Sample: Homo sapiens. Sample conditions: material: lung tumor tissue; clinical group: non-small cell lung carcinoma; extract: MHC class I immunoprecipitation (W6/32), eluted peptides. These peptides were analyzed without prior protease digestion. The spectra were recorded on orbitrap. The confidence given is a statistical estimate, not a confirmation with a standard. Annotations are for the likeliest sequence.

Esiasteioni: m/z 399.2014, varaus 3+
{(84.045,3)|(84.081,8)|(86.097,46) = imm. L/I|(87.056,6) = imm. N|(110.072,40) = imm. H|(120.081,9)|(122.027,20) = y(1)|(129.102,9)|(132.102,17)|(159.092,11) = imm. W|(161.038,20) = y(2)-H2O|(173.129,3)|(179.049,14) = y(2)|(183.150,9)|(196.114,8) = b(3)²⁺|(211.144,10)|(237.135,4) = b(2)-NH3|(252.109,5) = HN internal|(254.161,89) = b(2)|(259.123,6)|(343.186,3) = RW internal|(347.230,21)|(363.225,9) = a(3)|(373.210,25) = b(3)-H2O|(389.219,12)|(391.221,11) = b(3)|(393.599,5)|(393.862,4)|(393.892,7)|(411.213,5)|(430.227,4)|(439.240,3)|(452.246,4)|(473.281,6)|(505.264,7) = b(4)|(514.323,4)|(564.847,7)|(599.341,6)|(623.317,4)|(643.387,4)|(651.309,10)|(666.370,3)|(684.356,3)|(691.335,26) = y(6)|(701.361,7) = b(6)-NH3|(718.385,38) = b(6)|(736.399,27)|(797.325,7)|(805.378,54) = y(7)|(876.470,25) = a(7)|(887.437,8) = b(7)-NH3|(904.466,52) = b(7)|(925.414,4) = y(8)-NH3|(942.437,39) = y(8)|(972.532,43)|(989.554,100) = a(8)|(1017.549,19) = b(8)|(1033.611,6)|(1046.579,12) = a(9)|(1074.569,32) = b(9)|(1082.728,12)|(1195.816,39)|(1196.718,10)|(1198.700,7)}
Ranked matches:
#1 RPHNGRWIGC (99%)
Mass error: -0.4 ppm; Explained intensity: 68%; Cleavages seen: 7 of 9; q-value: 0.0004; Protein: THO complex subunit 6 (THOC6, Q86W42); Taxon: Homo sapiens; Order taken from the database: R1-P2, G5-R6